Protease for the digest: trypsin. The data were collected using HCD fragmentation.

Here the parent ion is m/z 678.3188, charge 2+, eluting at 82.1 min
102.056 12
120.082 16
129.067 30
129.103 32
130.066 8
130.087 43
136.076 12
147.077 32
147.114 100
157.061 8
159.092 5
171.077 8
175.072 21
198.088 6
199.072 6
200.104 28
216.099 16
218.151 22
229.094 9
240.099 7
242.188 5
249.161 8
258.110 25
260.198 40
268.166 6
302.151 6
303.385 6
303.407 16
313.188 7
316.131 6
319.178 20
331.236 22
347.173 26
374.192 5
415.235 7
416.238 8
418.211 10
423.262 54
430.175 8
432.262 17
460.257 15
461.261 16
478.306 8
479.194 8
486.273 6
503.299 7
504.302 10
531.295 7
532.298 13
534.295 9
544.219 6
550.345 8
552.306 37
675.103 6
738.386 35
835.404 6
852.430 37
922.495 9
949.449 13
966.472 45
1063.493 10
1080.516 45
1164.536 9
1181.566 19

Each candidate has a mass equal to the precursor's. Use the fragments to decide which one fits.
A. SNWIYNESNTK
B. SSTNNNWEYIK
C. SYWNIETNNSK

B
A count of matched b and y ions gives 1 for A, 10 for B and 1 for C.

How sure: 99%
Peaks accounted for:
E immonium	102.056
y1-H2O	129.103
y1-NH3	130.087
Y immonium	136.076
a2	147.077
y1	147.114
b2-H2O	157.061
W immonium	159.092
b2	175.072
TN-H2O internal	198.088
TN internal	216.099
NN internal	229.094
y2-H2O	242.188
b3-H2O	258.110
y2	260.198
WE internal	316.131
y3	423.262
NWE internal	430.175
WEY internal	479.194
y4-H2O	534.295
NNWE internal	544.219
y4	552.306
y5	738.386
y6-NH3	835.404
y6	852.430
y7-NH3	949.449
y7	966.472
y8-NH3	1063.493
y8	1080.516
y9-NH3	1164.536
y9	1181.566